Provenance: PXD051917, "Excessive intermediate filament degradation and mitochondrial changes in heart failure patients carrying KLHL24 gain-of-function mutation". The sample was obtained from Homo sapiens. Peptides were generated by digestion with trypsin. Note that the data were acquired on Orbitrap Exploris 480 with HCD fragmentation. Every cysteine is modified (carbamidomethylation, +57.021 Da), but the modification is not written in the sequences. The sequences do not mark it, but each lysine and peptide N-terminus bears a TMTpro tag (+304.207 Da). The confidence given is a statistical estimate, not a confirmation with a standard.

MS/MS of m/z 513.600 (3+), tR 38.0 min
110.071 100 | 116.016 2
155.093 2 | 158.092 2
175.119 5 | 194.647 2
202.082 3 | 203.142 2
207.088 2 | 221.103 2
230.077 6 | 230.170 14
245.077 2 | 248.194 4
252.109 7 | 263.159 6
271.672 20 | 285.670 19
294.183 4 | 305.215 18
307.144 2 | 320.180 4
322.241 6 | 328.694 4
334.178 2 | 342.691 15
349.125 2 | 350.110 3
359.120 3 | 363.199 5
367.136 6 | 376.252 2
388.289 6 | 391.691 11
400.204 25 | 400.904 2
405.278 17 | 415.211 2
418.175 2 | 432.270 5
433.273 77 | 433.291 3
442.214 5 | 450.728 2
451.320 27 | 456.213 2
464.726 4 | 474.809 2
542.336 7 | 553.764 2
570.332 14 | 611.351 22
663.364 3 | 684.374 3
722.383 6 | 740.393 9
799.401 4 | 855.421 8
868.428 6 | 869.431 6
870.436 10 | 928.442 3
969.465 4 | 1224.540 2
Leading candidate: QHNDECK (99%)
Modifications: only the fixed ones | Molecular formula: C51[13C]14H105N15[15N]4O21S | Calculated mass: 1537.7804 Da | Share of listed intensity explained: 74% | Bond coverage: 6 of 6 | Measured neutral mass: 1537.778 Da | Residues the ladder does not order: none
Peak annotations: y_1 = 451.320 | y_2 = 611.351 | y_3 = 740.393 | y_4 = 855.421 | y_5 = 969.465 | y_6^2 = 553.764 | b_1 = 433.273 | b_2 = 570.332 | b_2^2 = 285.670 | b_3 = 684.374 | b_3^2 = 342.691 | b_4 = 799.401 | b_4^2 = 400.204 | b_5 = 928.442 | b_5^2 = 464.726 | y_3-18 = 722.383 | b_3-17^2 = 334.178 | b_4-17^2 = 391.691 | b_5-17^2 = 456.213 | a_1 = 405.278 | a_2 = 542.336 | internal-ND-28 = 202.082 | internal-ND = 230.077 | internal-DE = 245.077 | internal-HN = 252.109 | internal-NDE = 359.120 | internal-HND = 367.136 | H immonium = 110.071 | tag ion = 305.215